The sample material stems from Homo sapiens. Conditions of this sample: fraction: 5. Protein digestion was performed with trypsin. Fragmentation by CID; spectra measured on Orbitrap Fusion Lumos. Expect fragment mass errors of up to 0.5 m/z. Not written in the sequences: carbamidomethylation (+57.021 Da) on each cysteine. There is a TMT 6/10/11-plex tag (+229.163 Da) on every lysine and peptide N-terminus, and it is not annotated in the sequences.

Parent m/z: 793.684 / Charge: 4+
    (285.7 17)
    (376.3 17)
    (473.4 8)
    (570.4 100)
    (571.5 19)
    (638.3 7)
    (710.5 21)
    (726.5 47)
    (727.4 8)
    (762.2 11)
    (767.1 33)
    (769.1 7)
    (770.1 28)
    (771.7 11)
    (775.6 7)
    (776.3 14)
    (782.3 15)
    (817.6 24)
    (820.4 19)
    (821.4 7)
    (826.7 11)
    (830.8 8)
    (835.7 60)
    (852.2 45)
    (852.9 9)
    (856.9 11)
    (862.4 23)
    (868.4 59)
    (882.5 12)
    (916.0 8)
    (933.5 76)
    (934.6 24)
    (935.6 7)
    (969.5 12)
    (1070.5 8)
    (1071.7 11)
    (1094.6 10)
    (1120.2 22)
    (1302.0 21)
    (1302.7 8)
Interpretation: ATSTTELPPEYLTSPLSQQSQLPPK
Confidence in the match: good
Other candidates: none
Molecular formula: C136[13C]8H233N31[15N]2O46
Calculated monoisotopic mass: 3170.7117 Da
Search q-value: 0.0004
Peaks accounted for: 285.7 = y3++ | 376.3 = y1 | 473.4 = y2 | 570.4 = y3 | 571.5 = y3 M+1 | 710.5 = b11++ | 726.5 = y11++ | 767.1 = b12++ | 770.1 = y12++ | 817.6 = b13++ | 820.4 = b6 or y13++ | 852.2 = b14-H2O++ | 933.5 = b7 | 934.6 = b7 M+1 | 1071.7 = y17++ | 1120.2 = y18++ | 1302.0 = b22++